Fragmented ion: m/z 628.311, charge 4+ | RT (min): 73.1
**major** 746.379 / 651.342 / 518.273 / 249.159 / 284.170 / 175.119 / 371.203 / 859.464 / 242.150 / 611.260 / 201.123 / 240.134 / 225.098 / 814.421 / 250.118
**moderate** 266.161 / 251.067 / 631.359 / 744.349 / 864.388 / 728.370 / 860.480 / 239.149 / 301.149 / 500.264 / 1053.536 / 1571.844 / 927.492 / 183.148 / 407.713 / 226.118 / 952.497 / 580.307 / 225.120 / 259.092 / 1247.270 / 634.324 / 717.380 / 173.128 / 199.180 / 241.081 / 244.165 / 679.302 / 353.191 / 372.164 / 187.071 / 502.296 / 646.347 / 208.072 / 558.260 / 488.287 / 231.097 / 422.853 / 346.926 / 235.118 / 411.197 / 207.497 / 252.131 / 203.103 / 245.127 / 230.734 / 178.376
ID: IQKGDSKKDDEENYLDLFSHK selected as M+1
Match confidence: probable
Next best: none
Modified residues: none
Elemental formula: C109H169N29O39
Cleavages seen: 8 of 20
From protein: KH domain-containing, RNA-binding, signal transduction-associated protein 1 (KHDRBS1, Q07666)
Position in protein: 132-152
Protein's organism: Homo sapiens
Observed mass: 2509.215 Da (M+1 peak)
Peaks accounted for: 225.120: b2-NH3 | 242.150: b2 | 266.161: y2-H2O | 284.170: y2 | 301.149: internal KGD | 353.191: y3-H2O | 371.203: y3 | 372.164: internal FSH | 500.264: y4-H2O | 518.273: y4 | 631.359: y5 | 728.370: y6-H2O | 744.349: b13++ | 746.379: y6 | 859.464: y7

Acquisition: Source organism: Homo sapiens. Conditions of this sample: material: colon mucosa biopsy; clinical group: rheumatoid arthritis, gastrointestinal healthy; method: label-free LC-MS/MS, Q Exactive Plus, positive DDA. The peptides result from digestion with trypsin. Fragmentation was done with HCD.